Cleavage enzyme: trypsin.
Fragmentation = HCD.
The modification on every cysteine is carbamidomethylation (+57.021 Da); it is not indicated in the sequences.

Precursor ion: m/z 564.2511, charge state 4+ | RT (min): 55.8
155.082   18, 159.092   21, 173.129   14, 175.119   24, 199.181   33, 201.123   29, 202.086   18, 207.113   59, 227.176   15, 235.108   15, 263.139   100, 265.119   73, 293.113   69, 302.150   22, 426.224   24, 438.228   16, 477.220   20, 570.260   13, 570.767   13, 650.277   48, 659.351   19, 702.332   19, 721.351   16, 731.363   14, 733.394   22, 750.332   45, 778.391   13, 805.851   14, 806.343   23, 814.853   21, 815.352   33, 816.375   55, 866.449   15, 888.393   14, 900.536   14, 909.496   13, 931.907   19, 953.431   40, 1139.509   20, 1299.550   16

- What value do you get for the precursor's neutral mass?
  M = (m/z − 1.00728) × 4 = 2252.975 Da.

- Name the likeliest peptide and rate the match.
  YEVSFESLCWHNFEHNR - 99%

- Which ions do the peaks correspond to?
  m/z 159.09: imm. W
m/z 173.13: int(SL-CO)
m/z 175.12: y1
m/z 201.12: int(SL)
m/z 207.11: int(SF-CO)
m/z 235.11: int(SF)
m/z 265.12: a2
m/z 293.11: b2
m/z 426.22: y3
m/z 477.22: y7²⁺
m/z 570.26: y8²⁺
m/z 570.77: y8²⁺ isotope
m/z 650.28: y9²⁺
m/z 702.33: y5
m/z 750.33: y11²⁺
m/z 805.85: y12-H2O²⁺
m/z 806.34: y12-NH3²⁺
m/z 814.85: y12²⁺
m/z 815.35: y12²⁺ isotope
m/z 816.38: y6
m/z 888.39: y13²⁺
m/z 931.91: y14²⁺
m/z 953.43: y7
m/z 1139.51: y8
m/z 1299.55: y9

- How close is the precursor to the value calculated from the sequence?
  Calc. m/z 564.2497, error +2.4 ppm.

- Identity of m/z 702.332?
  The m/z 702.332 peak is y5, meaning the last 5 residues (FEHNR), charge 1+.